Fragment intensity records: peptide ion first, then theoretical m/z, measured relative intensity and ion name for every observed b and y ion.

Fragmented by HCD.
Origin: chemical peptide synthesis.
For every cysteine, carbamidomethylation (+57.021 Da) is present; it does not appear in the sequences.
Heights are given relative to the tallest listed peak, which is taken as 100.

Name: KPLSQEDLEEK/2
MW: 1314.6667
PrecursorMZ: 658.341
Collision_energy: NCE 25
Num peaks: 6
147.113 25 y1
276.155 50 y2
518.282 25 y4
594.293 100 y10++
1040.526 25 b9
1187.579 50 y10

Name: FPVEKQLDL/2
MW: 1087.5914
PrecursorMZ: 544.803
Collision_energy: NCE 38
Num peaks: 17
132.102 86 y1
245.128 86 b2
247.129 100 y2
344.197 20 b3
360.213 6 y3
365.200 4 b6++
471.269 69 y8++
473.239 30 b4
488.271 26 y4
601.334 19 b5
616.366 64 y5
729.393 23 b6
745.409 73 y6
842.477 6 b7
844.477 50 y7
941.530 14 y8
957.504 4 b8

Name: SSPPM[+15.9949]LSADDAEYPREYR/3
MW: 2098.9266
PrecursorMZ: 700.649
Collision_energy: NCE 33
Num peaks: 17
175.071 8 b2
175.119 12 y1
338.182 67 y2
360.693 8 y5++
442.225 50 y6++
542.265 100 y8++
599.778 46 y9++
657.291 12 y10++
692.810 25 y11++
720.379 4 y5
736.326 79 y12++
792.868 87 y13++
866.386 38 y14++
914.912 67 y15++
963.439 8 y16++
1083.522 8 y8
1198.549 8 y9

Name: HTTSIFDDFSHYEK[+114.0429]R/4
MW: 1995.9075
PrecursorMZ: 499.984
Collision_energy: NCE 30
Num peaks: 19
175.119 4 y1
239.114 11 b2
340.162 3 b3
401.690 2 b7++
417.257 10 y2
423.714 17 y5++
427.194 38 b4
467.230 15 y6++
486.553 5 y10+++
540.278 33 b5
540.765 22 y7++
546.299 9 y3
598.278 41 y8++
655.792 100 y9++
709.363 22 y4
729.326 54 y10++
785.868 1 y11++
846.422 9 y5
933.454 8 y6

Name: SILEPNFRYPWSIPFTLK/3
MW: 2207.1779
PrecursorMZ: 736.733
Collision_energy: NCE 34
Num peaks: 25
147.113 21 y1
201.123 94 b2
260.197 22 y2
303.186 3 y5++
314.207 31 b3
361.245 24 y3
443.250 6 b4
508.313 5 y4
605.366 100 y5
704.393 2 y11++
718.450 7 y6
745.875 2 b12++
777.927 3 y12++
801.414 1 b7
805.482 11 y7
834.948 8 y13++
883.475 83 y14++
947.996 11 y15++
957.515 2 b8
991.561 3 y8
1004.538 26 y16++
1088.614 7 y9
1251.677 3 y10
1403.711 14 b11
1490.743 2 b12

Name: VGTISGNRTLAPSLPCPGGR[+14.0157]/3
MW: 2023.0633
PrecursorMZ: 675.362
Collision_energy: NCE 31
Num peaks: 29
157.097 4 b2
189.135 2 y1
258.145 8 b3
329.160 35 y6++
385.703 5 y7++
400.230 22 y4
443.741 2 b9++
477.745 14 y9++
513.263 3 y10++
535.801 3 b11++
560.261 7 y5
627.844 2 b13++
657.314 100 y6
755.401 3 y14++
770.398 5 y7
783.912 17 y15++
785.426 1 b8
827.428 50 y16++
857.430 8 y8
883.970 12 y17++
886.474 3 b9
934.494 6 y18++
954.483 28 y9
963.005 12 y19++
999.558 7 b10
1025.520 5 y10
1070.595 30 b11
1254.680 6 b13
1367.764 10 b14

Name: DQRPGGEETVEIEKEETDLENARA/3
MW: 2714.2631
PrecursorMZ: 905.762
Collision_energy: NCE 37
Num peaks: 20
244.093 20 b2
317.193 19 y3
400.194 37 b3
431.236 38 y4
485.715 36 b9++
560.279 23 y5
611.290 16 b6
638.312 27 y11++
673.363 95 y6
740.332 17 b7
788.390 30 y7
869.375 42 b8
889.437 79 y8
970.422 54 b9
1018.480 83 y9
1069.491 31 b10
1147.523 100 y10
1198.533 88 b11
1275.618 31 y11
1404.660 21 y12

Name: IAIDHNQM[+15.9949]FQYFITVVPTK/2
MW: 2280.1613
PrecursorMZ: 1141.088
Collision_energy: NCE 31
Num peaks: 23
147.113 12 y1
185.128 3 b2
248.160 11 y2
345.213 100 y3
444.282 25 y4
543.350 3 y5
550.298 6 b5
607.785 12 b10++
644.398 8 y6
664.341 8 b6
689.316 15 b11++
757.482 2 y7
762.851 7 b12++
792.400 8 b7
869.917 2 b14++
904.550 3 y8
939.435 6 b8
1086.504 5 b9
1214.562 7 b10
1377.626 7 b11
1524.694 4 b12
1637.778 2 b13
1738.826 1 b14

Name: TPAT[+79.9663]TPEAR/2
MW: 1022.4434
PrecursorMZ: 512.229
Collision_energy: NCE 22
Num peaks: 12
199.108 17 b2
246.156 37 y2
270.145 14 b3
413.179 5 y7++
451.159 9 b4
461.705 100 y8++
472.251 46 y4
552.207 13 b5
573.299 23 y5
754.313 9 y6
778.302 23 b7
825.350 21 y7

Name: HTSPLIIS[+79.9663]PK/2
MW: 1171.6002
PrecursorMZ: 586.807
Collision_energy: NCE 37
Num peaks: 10
147.113 50 y1
239.114 100 b2
244.166 57 y2
326.146 12 b3
411.164 11 y3
518.278 14 y9++
536.283 20 b5
649.367 15 b6
847.469 6 y7
934.501 9 y8

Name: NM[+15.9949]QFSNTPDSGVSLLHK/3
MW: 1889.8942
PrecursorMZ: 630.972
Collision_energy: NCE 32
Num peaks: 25
147.113 11 y1
262.086 43 b2
284.172 36 y2
377.235 4 y7++
390.144 29 b3
397.256 18 y3
420.751 11 y8++
478.264 2 y9++
510.340 10 y4
526.790 78 y10++
537.213 32 b4
577.314 9 y11++
597.372 52 y5
624.245 9 b5
677.852 6 y13++
696.440 12 y6
738.288 14 b6
751.386 15 y14++
753.462 31 y7
839.335 15 b7
840.494 51 y8
955.521 38 y9
1052.573 100 y10
1153.621 4 y11
1267.664 2 y12